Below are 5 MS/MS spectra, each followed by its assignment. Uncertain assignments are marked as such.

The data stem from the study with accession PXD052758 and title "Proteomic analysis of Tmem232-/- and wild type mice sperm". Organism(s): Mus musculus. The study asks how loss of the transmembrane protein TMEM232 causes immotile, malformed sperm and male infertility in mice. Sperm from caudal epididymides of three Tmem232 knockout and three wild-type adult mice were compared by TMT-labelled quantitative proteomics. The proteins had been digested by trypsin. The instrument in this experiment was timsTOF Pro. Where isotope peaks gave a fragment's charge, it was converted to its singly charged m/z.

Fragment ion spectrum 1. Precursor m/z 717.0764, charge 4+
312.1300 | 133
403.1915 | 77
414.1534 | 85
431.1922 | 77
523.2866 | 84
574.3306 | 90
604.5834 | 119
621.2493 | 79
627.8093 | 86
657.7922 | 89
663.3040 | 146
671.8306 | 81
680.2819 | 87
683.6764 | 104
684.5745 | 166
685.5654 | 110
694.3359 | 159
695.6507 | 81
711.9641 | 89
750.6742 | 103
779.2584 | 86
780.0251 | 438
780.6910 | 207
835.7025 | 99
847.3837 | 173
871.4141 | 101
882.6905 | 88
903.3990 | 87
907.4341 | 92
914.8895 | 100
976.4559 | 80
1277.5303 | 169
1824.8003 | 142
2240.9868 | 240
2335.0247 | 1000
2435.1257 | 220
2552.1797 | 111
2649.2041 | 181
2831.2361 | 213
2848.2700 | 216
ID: GGSQTVPC(cam)QKEDVFC(cam)GMLHC(cam)DGVKR [possible]
Fragment matches: 312.13 (b4-18), 431.19 (b5), 574.33 (y5), 657.79 (y11-18^2), 847.38 (b15^2), 871.41 (y7), 903.40 (y15-17^2), 2435.13 (y20)

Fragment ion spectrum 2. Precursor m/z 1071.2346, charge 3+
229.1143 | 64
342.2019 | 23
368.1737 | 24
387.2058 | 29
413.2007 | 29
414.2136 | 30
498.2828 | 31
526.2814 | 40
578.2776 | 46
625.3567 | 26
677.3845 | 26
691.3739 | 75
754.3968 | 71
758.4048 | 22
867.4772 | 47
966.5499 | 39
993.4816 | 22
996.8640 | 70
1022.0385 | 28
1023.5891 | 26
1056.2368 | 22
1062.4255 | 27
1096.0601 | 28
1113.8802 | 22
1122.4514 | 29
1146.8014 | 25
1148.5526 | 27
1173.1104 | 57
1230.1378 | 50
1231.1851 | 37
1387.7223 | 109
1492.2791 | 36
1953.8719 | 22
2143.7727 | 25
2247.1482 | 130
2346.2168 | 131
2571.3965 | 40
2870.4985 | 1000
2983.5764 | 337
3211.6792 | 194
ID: VEIPSDLLVGSIIEFSC(cam)SKGYLLIGSATSR [probable]
PTMs: carbamidomethylation on C17
Elemental formula: C143H235N35O46S
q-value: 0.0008
Fragment matches: 229.11 (b2), 342.20 (b3), 413.20 (int IPSD), 526.28 (b5), 625.36 (int PSDLLV), 691.37 (y7), 754.40 (b7), 867.48 (b8), 966.55 (b9), 1173.11 (y22^2), 1492.28 (y28^2), 2571.40 (y24), 2870.50 (y27), 2983.58 (y28), 3211.68 (precursor)

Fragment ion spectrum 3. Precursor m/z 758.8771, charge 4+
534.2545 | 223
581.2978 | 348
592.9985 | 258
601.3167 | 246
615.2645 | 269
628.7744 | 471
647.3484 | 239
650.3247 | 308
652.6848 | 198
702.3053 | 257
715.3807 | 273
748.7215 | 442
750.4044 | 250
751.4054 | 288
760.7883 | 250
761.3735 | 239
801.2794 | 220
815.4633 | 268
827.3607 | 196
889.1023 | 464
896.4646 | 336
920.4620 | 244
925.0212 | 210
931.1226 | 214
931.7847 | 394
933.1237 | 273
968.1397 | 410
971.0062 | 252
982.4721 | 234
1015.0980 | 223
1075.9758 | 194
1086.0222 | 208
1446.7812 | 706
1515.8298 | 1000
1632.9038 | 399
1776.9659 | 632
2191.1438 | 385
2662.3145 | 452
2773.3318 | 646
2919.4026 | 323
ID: LQEGYDHSYYFIATFIADHIRHHAK [probable]
PTMs: none
Elemental formula: C141H198N38O38
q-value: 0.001
Fragment matches: 593.00 (y15^3), 628.77 (b10^2), 647.35 (y16^3), 702.31 (b11^2), 750.40 (y13-17^2), 815.46 (y14^2), 931.12 (y23^3), 1776.97 (y15), 2662.31 (y22), 2773.33 (y23-18), 2919.40 (y24)

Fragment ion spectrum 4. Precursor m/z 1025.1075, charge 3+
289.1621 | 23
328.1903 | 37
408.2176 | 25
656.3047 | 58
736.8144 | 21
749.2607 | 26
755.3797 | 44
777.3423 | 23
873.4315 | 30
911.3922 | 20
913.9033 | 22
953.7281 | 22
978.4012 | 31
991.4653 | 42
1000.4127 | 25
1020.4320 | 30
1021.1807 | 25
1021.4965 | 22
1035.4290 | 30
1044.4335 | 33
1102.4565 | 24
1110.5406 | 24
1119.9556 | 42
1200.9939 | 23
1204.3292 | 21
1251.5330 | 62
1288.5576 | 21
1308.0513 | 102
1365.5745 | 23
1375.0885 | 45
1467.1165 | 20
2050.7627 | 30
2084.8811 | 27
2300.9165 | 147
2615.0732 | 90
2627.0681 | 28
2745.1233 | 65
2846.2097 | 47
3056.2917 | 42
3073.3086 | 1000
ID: (ac)-VSVMNTVDTSHEDMIHDAQM(ox)DYYGTR [possible]; or (ac)-VSVMNTVDTSHEDM(ox)IHDAQMDYYGTR [unlikely]
The doubt is over which residue is modified.
Fragment matches for the first candidate: 328.19 (b3), 656.30 (b6-18), 755.38 (b7-18), 911.39 (b16-17^2), 1102.46 (y9-18), 1308.05 (y22^2), 2084.88 (y17), 2300.92 (y19), 2615.07 (y22), 3073.31 (precursor)

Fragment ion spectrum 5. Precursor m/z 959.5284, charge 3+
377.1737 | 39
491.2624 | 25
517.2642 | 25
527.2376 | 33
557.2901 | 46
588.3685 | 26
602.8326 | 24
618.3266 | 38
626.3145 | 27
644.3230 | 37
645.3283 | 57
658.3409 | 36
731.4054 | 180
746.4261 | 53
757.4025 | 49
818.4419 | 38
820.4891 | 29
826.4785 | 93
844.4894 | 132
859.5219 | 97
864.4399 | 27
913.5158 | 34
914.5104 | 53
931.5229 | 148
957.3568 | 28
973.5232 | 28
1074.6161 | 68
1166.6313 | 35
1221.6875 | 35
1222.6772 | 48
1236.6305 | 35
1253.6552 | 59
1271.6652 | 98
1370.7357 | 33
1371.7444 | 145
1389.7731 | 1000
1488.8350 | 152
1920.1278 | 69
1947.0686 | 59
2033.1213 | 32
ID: TFQLQLLSPSSSVVPAFNTGTITQVIK [probable]
PTMs: none
Elemental formula: C131H214N32O40
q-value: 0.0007
Fragment matches: 557.29 (int PSSSVV), 588.37 (y5), 602.83 (y11-17^2), 618.33 (b5), 731.41 (b6), 826.48 (b7-18), 844.49 (b7), 859.52 (y8), 913.52 (b8-18), 914.51 (b8-17), 931.52 (b8), 973.52 (y19^2), 1074.62 (y10), 1221.69 (y11), 1271.67 (b12-18), 1370.74 (b13-18), 1371.74 (y13-18), 1389.77 (y13), 1488.84 (y14)